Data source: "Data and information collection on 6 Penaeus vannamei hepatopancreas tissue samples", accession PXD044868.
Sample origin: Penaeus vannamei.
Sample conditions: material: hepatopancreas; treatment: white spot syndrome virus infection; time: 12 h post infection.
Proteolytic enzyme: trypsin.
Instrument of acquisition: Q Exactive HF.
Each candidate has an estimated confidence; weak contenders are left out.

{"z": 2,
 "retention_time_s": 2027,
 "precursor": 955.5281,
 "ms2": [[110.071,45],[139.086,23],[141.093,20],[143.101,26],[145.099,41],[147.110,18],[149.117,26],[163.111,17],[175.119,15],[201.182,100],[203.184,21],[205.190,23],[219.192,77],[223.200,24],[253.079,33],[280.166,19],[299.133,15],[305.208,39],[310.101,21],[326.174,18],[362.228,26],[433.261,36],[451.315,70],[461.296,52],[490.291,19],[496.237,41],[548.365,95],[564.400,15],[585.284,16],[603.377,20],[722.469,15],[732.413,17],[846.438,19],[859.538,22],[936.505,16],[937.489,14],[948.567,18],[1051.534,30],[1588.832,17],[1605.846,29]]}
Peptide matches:
- (itraq8)-QGIEGFDHSALK(itraq8) [99%]
Molecular formula: C71[13C]14H136N22[15N]2O25; Theoretical neutral mass: 1909.0519 Da; Precursor mass error: -5.4 ppm; Bond coverage: 8 of 11; Order not fixed by the main ion series: Q1-G2, G5-F6, S9-A10
Fragment ions: [(110.07, "imm(H)"), (451.32, "y1"), (490.29, "b2"), (564.40, "y2"), (603.38, "b3"), (722.47, "y4"), (732.41, "b4"), (936.51, "b6"), (1051.53, "b7")]